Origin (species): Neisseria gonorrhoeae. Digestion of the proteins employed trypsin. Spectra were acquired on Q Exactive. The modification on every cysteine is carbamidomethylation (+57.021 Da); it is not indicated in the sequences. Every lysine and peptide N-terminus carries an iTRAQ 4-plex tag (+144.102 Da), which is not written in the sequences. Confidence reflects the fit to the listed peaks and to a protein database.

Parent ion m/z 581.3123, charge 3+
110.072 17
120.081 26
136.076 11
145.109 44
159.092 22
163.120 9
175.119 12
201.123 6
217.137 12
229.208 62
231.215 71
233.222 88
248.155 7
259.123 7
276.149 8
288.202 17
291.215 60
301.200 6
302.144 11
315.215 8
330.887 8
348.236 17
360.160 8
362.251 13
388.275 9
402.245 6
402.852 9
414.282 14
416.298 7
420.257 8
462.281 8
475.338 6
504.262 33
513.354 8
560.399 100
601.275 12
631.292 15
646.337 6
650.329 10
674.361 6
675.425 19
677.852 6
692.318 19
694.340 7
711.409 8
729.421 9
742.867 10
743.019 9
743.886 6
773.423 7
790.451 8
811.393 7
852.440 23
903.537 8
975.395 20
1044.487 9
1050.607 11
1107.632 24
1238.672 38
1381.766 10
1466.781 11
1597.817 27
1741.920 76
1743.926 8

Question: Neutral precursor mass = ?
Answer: 1740.915 Da, which is the difference m/z − 1.00728 multiplied by 3.

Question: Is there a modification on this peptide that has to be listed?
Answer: No modifications to list.

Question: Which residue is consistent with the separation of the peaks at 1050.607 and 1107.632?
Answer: Measured gap 57.025 versus residue mass 57.021: a match to glycine (G).

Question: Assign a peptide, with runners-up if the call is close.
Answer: MLDMGFIDDIRK (0.99)

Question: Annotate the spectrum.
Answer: {"y1+": 291.22, "y3+": 560.40, "y4+": 675.43, "y5+": 790.45, "y6+": 903.54, "y7+": 1050.61, "y8+": 1107.63, "y9+": 1238.67, "y11+": 1466.78, "b1+": 276.15, "b3+": 504.26, "b5+": 692.32, "y5-NH3+": 773.42, "a1+": 248.16, "parent+": 1741.92, "LDM internal": 360.16, "immonium F": 120.08, "whole tag": 145.11}

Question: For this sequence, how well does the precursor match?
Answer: The calculated value is m/z 581.3122, and the resulting error is +0.3 ppm.